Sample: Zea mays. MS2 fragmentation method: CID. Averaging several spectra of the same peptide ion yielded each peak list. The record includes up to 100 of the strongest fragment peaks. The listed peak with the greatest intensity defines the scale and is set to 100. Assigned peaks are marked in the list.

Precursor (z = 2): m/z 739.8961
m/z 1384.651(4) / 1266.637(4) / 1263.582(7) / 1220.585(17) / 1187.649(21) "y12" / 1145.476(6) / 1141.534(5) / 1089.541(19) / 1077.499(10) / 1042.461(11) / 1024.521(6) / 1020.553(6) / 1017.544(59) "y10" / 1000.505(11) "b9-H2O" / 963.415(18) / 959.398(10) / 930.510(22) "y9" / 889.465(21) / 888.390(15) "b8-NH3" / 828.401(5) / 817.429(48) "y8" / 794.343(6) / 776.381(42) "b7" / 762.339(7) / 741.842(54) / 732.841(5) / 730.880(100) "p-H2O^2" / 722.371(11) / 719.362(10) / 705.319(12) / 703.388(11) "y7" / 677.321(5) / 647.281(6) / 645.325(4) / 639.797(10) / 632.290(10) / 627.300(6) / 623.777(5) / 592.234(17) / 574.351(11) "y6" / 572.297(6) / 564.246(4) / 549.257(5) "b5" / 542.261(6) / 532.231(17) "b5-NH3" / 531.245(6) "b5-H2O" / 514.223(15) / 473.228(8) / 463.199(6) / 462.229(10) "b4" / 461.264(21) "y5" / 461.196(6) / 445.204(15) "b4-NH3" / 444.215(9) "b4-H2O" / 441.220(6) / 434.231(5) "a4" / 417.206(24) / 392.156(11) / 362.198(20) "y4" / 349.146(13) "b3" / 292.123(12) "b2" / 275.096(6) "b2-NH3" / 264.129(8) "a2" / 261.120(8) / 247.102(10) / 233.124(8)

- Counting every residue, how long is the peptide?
  The peptide is 14 residues long.

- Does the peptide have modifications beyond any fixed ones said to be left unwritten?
  Modifications to report: none.

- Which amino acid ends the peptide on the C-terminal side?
  Lysine, i.e. K.

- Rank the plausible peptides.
  QYGISINEIVGTGK, very high, 99%

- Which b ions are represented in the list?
  b2, b3, b4, b5 and b7.